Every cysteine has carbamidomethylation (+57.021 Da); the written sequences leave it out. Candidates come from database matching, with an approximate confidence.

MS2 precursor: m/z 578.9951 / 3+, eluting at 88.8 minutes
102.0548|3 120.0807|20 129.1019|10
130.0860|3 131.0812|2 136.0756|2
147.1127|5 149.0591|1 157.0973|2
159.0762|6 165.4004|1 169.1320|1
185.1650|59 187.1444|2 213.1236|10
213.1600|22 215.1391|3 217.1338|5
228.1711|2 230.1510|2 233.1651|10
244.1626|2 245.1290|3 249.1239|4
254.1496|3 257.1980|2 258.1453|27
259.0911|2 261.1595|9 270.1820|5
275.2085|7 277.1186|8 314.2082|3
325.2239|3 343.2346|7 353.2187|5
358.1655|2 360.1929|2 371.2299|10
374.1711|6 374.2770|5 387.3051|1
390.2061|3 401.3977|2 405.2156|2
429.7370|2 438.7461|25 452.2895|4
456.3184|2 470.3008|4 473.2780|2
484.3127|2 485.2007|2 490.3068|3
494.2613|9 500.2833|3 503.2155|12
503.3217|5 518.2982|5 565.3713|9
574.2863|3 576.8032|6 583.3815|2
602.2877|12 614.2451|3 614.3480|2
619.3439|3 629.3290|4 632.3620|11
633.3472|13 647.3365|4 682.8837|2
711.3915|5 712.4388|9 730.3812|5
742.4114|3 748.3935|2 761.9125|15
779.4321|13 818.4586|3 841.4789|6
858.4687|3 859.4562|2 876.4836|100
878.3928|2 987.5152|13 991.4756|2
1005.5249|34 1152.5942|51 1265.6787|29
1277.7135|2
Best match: VLTGVLFEPFEEVKK (prob. 99%)
Monoisotopic mass: 1733.9604 Da; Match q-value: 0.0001; Protein: Ferritin (KIW84_021040, A0A9D4YB96); Location: 86-100; Organism: Pisum sativum; Observed mass: 1733.963 Da
Marked peaks:
m/z 102.0548: E immonium
m/z 120.0807: F immonium
m/z 129.1019: y1-H2O
m/z 130.0860: y1-NH3
m/z 131.0812: internal TG-CO
m/z 147.1127: y1
m/z 157.0973: internal GV
m/z 159.0762: internal TG
m/z 185.1650: a2
m/z 187.1444: internal LT-CO
m/z 213.1600: b2
m/z 215.1391: internal LT
m/z 217.1338: internal PF-CO
m/z 228.1711: internal VK
m/z 233.1651: internal LF-CO
m/z 245.1290: internal PF
m/z 249.1239: internal FE-CO
m/z 257.1980: y2-H2O
m/z 258.1453: internal TGV
m/z 259.0911: internal EE
m/z 261.1595: internal LF
m/z 270.1820: internal GVL
m/z 275.2085: y2
m/z 277.1186: internal FE
m/z 314.2082: b3
m/z 343.2346: a4
m/z 353.2187: b4-H2O
m/z 371.2299: b4
m/z 374.1711: internal FEP
m/z 374.2770: y3
m/z 390.2061: internal LFE
m/z 429.7370: y7-H2O^2+
m/z 438.7461: y7^2+
m/z 452.2895: b5-H2O
m/z 470.3008: b5
m/z 494.2613: y8-H2O^2+
m/z 503.2155: internal EPFE
m/z 503.3217: y4
m/z 565.3713: b6-H2O
m/z 576.8032: y9^2+
m/z 583.3815: b6
m/z 602.2877: internal PFEEV
m/z 614.3480: y5-H2O
m/z 632.3620: y5
m/z 633.3472: y10^2+
m/z 682.8837: y11^2+
m/z 711.3915: y12^2+
m/z 712.4388: b7-H2O
m/z 730.3812: internal PFEEVK
m/z 761.9125: y13^2+
m/z 779.4321: y6
m/z 818.4586: y14^2+
m/z 841.4789: b8-H2O
m/z 858.4687: y7-H2O
m/z 859.4562: y7-NH3
m/z 876.4836: y7
m/z 987.5152: y8-H2O
m/z 1005.5249: y8
m/z 1152.5942: y9
m/z 1265.6787: y10

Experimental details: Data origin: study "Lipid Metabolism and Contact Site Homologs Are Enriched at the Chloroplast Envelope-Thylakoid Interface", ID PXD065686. organism=Lathyrus oleraceus. The sample: material: chloroplast membrane fraction; extract: sucrose gradient membrane fraction, in-gel tryptic digest. Protease: trypsin. Spectrometer: Orbitrap Eclipse.